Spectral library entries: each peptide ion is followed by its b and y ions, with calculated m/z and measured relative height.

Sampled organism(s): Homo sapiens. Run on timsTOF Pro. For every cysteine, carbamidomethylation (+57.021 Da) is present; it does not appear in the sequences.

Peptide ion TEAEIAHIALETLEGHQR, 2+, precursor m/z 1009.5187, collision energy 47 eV
431.177 75 b4
497.258 41 y4
544.261 38 b5
615.298 32 b6
626.300 39 y5
739.385 38 y6
752.357 52 b7
840.432 45 y7
865.441 100 b8
936.479 51 b9
969.475 45 y8
1049.563 36 b10
1082.559 19 y9
1153.596 32 y10
1178.605 22 b11
1266.680 32 y11
1474.776 11 y13
1521.780 13 b14

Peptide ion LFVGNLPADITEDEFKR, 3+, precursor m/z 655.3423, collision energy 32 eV
261.160 9 b2
303.214 6 y2
360.228 12 b3
412.201 6 y6 2+
417.250 6 b4
450.282 6 y3
462.725 11 y7 2+
519.267 9 y8 2+
531.293 18 b5
576.780 9 y9 2+
579.325 17 y4
612.299 16 y10 2+
644.377 15 b6
660.825 100 y11 2+
694.352 22 y5
717.367 7 y12 2+
741.429 7 b7
774.389 11 y13 2+
802.899 45 y14 2+
812.466 7 b8
823.394 13 y6
852.434 15 y15 2+
924.442 45 y7
925.968 5 y16 2+
927.493 4 b9
1037.526 19 y8
1152.553 16 y9
1223.590 10 y10
1320.643 29 y11
1433.727 5 y12

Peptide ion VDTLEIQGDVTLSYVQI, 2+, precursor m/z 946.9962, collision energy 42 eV
359.229 46 y3
558.277 100 b5
671.361 82 b6
799.420 44 b7
823.456 34 y7
856.441 20 b8
922.524 59 y8
971.468 51 b9
1070.536 41 b10
1094.573 71 y10
1284.668 52 b12
1335.715 44 y12

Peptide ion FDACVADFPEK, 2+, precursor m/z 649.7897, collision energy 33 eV
263.103 98 b2
373.208 27 y3
635.304 94 y5
706.341 39 y6
805.409 100 y7
965.440 37 y8
1036.477 98 y9

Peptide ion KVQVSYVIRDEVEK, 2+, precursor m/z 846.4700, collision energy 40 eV
455.298 53 b4
775.394 100 y6
804.461 52 b7
888.479 58 y7
987.547 74 y8
1150.610 44 y9
1188.674 59 b10
1237.642 53 y10

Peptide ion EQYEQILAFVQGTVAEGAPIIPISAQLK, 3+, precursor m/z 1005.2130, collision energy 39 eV
258.108 84 b2
421.172 100 b3
540.345 88 y10 2+
546.325 64 y5
659.409 41 y6
678.273 59 b5
704.414 74 y14 2+
756.461 68 y7
791.357 59 b6
832.983 64 y17 2+
869.545 51 y8
904.441 44 b7
975.478 41 b8
1020.080 47 y20 2+
1079.682 53 y10
1122.547 34 b9
1150.719 34 y11
1207.741 72 y12
1221.615 37 b10
1336.783 27 y13
1349.674 97 b11
1407.821 32 y14
1506.889 8 y15

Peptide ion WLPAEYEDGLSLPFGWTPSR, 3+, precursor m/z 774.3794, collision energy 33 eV
460.251 43 y4
468.261 40 b4
474.240 92 y8 2+
530.782 76 y9 2+
597.303 80 b5
646.331 67 y5
659.351 32 y12 2+
703.352 51 y6
760.366 52 b6
850.421 65 y7
889.409 30 b7
947.473 100 y8
1061.457 41 b9
1147.589 34 y10
1261.573 64 b11
1432.722 48 y13

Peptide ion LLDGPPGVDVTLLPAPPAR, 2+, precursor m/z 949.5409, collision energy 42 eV
440.262 26 y4
496.277 44 b5
608.352 100 y6
650.351 40 b7
721.436 39 y7
749.419 45 b8
834.520 39 y8
935.567 44 y9
963.515 41 b10
1034.636 52 y10
1064.562 24 b11
1149.663 18 y11
1177.646 28 b12
1290.730 12 b13
1402.805 21 y14
1458.820 5 b15

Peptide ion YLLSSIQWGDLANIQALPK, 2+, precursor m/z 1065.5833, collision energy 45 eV
244.166 57 y2
390.239 93 b3
428.287 54 y4
564.303 14 b5
669.429 50 y6
677.387 66 b6
783.472 100 y7
854.509 55 y8
991.525 7 b8
1082.620 42 y10
1139.642 44 y11
1347.694 8 b12
1461.737 42 b13